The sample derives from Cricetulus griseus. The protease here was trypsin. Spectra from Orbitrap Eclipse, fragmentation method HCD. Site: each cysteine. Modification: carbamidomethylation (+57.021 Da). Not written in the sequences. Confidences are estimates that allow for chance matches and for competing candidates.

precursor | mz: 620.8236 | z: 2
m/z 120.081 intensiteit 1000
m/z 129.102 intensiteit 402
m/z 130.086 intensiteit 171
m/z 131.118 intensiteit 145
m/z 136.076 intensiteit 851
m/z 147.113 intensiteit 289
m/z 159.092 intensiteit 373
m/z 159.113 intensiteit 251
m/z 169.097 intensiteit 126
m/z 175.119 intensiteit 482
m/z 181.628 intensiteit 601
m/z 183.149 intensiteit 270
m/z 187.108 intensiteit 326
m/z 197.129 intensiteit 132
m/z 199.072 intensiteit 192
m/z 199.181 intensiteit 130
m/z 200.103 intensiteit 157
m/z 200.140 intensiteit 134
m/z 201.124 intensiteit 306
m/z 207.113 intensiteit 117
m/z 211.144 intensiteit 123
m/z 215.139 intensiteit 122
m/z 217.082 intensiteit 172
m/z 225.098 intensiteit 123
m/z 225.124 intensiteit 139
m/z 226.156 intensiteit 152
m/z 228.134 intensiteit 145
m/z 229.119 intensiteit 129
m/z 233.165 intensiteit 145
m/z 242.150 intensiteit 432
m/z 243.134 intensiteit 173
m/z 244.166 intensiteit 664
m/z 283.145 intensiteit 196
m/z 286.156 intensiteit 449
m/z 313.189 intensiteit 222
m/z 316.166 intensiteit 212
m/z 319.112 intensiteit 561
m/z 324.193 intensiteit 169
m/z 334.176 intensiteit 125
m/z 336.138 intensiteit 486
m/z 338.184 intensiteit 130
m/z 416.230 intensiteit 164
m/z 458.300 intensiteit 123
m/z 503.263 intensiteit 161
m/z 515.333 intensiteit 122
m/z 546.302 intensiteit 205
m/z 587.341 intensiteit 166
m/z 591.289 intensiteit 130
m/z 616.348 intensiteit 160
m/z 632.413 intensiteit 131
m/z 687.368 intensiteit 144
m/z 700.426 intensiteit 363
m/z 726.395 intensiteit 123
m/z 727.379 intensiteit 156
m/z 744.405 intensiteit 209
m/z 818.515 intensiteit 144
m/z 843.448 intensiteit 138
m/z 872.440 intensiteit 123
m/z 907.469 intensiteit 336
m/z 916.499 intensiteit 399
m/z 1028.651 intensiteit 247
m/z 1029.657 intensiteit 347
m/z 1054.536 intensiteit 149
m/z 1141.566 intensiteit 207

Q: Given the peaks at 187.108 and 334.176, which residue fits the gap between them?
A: Observed difference: 147.068. Matching residue: phenylalanine (F). Residue mass: 147.068.

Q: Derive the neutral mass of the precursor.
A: Mass (neutral) 1239.633 Da, computed as (m/z − 1.00728) × 2.

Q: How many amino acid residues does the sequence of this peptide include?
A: It has 10 residues.

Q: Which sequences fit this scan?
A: VSFYQLSHFL (confidence 99%)

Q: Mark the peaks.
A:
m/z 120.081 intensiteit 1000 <immonium F>
m/z 129.102 intensiteit 402 <unknown>
m/z 130.086 intensiteit 171 <unknown>
m/z 131.118 intensiteit 145 <unknown>
m/z 136.076 intensiteit 851 <immonium Y>
m/z 147.113 intensiteit 289 <unknown>
m/z 159.092 intensiteit 373 <unknown>
m/z 159.113 intensiteit 251 <a2>
m/z 169.097 intensiteit 126 <b2-H2O>
m/z 175.119 intensiteit 482 <unknown>
m/z 181.628 intensiteit 601 <unknown>
m/z 183.149 intensiteit 270 <unknown>
m/z 187.108 intensiteit 326 <b2>
m/z 197.129 intensiteit 132 <unknown>
m/z 199.072 intensiteit 192 <unknown>
m/z 199.181 intensiteit 130 <unknown>
m/z 200.103 intensiteit 157 <unknown>
m/z 200.140 intensiteit 134 <unknown>
m/z 201.124 intensiteit 306 <unknown>
m/z 207.113 intensiteit 117 <unknown>
m/z 211.144 intensiteit 123 <unknown>
m/z 215.139 intensiteit 122 <unknown>
m/z 217.082 intensiteit 172 <unknown>
m/z 225.098 intensiteit 123 <unknown>
m/z 225.124 intensiteit 139 <unknown>
m/z 226.156 intensiteit 152 <unknown>
m/z 228.134 intensiteit 145 <unknown>
m/z 229.119 intensiteit 129 <unknown>
m/z 233.165 intensiteit 145 <unknown>
m/z 242.150 intensiteit 432 <unknown>
m/z 243.134 intensiteit 173 <unknown>
m/z 244.166 intensiteit 664 <unknown>
m/z 283.145 intensiteit 196 <unknown>
m/z 286.156 intensiteit 449 <unknown>
m/z 313.189 intensiteit 222 <unknown>
m/z 316.166 intensiteit 212 <b3-H2O>
m/z 319.112 intensiteit 561 <unknown>
m/z 324.193 intensiteit 169 <unknown>
m/z 334.176 intensiteit 125 <b3>
m/z 336.138 intensiteit 486 <unknown>
m/z 338.184 intensiteit 130 <internal-LSH>
m/z 416.230 intensiteit 164 <y3>
m/z 458.300 intensiteit 123 <unknown>
m/z 503.263 intensiteit 161 <y4>
m/z 515.333 intensiteit 122 <unknown>
m/z 546.302 intensiteit 205 <unknown>
m/z 587.341 intensiteit 166 <unknown>
m/z 591.289 intensiteit 130 <unknown>
m/z 616.348 intensiteit 160 <y5>
m/z 632.413 intensiteit 131 <unknown>
m/z 687.368 intensiteit 144 <unknown>
m/z 700.426 intensiteit 363 <unknown>
m/z 726.395 intensiteit 123 <y6-H2O>
m/z 727.379 intensiteit 156 <y6-NH3>
m/z 744.405 intensiteit 209 <y6>
m/z 818.515 intensiteit 144 <unknown>
m/z 843.448 intensiteit 138 <unknown>
m/z 872.440 intensiteit 123 <unknown>
m/z 907.469 intensiteit 336 <y7>
m/z 916.499 intensiteit 399 <unknown>
m/z 1028.651 intensiteit 247 <unknown>
m/z 1029.657 intensiteit 347 <unknown>
m/z 1054.536 intensiteit 149 <y8>
m/z 1141.566 intensiteit 207 <y9>

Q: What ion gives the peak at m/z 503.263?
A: The ion y4 gives the peak at m/z 503.263; it corresponds to the last 4 residues (SHFL), charge 1+.

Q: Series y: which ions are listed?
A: y3, y4, y5, y6, y7, y8 and y9.

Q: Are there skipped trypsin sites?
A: Zero missed sites.

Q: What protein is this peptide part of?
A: Calcium-transporting ATPase (Atp2a2, A0A8C2LKN4), residues 864 to 873; it is shared, with other genes numbering 2.